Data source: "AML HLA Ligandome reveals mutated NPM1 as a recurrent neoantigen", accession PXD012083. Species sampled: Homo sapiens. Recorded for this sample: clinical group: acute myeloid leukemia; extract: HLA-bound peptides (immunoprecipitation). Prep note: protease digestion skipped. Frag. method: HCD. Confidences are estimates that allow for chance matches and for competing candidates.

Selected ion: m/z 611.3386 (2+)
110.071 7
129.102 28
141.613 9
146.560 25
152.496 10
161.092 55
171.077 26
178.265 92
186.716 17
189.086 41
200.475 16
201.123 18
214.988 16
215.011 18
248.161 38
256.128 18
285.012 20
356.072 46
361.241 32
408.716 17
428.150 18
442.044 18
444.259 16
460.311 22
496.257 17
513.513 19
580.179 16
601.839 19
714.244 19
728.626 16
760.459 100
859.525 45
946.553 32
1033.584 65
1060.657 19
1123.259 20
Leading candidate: TSSSVSNVVITK
Est. probability: 99%
Runners-up: -
Elemental formula: C51H92N14O20
Calculated mass: 1220.6612 Da
Error: +1.2 ppm
Intensity explained: 48%
Protein match: Epidermal growth factor receptor substrate 15 (EPS15, P42566)
Taxon: Homo sapiens
Residues the ladder does not order: T1-S2, S6-V8, T11-K12
What each peak is:
760.459 y7
1033.584 y10
161.092 a2
859.525 y8
189.086 b2
248.161 y2
946.553 y9
361.241 y3
129.102 y1-H2O
171.077 b2-H2O
460.311 y4